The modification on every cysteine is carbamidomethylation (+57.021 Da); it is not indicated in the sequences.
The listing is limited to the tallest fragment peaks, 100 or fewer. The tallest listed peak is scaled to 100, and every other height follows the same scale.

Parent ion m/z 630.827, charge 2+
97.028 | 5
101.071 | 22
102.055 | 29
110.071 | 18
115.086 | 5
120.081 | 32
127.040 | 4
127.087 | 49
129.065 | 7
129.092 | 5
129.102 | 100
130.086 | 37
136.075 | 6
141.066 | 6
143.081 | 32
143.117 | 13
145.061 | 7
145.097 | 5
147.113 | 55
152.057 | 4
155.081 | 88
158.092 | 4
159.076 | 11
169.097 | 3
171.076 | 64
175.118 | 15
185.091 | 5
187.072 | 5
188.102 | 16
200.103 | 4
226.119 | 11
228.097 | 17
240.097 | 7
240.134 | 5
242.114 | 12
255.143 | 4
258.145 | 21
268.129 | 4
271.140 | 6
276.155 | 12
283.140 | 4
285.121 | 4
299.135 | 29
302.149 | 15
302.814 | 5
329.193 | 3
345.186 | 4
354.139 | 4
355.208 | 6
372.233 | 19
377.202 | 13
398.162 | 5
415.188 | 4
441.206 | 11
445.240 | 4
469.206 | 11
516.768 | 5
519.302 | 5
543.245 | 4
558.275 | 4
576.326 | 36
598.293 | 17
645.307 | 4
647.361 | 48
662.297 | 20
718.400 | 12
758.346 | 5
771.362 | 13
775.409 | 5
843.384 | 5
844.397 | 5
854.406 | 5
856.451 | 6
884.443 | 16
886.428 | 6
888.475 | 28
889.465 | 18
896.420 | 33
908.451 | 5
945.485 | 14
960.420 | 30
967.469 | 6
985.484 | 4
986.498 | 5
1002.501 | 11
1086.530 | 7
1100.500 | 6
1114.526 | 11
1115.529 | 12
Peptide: GSLNNIVEGTEK
Confidence: likely
Other contenders: LDEREAGITEK, long shot
The fragments do not clearly separate these candidates.
Assigned peaks for the leading candidate:
147.113 y1
276.155 y2
377.202 y3
775.409 y7
889.465 y8
445.240 y8^2
145.061 b2
258.145 b3
884.443 b9
985.484 b10
1114.526 b11
129.102 y1-18
130.086 y1-17
645.307 y6-17
240.134 b3-18
469.206 b5-17
967.469 b10-18
856.451 a9
102.055 imm E
1115.529 b11 isotope

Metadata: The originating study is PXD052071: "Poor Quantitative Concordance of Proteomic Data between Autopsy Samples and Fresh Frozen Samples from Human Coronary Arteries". In terms of species, the sample is from Homo sapiens. Recorded for this sample: material: left anterior descending coronary artery, distal segment. The proteins had been digested by trypsin. Mass spectrometer: Q Exactive HF. Fragmentation method: HCD.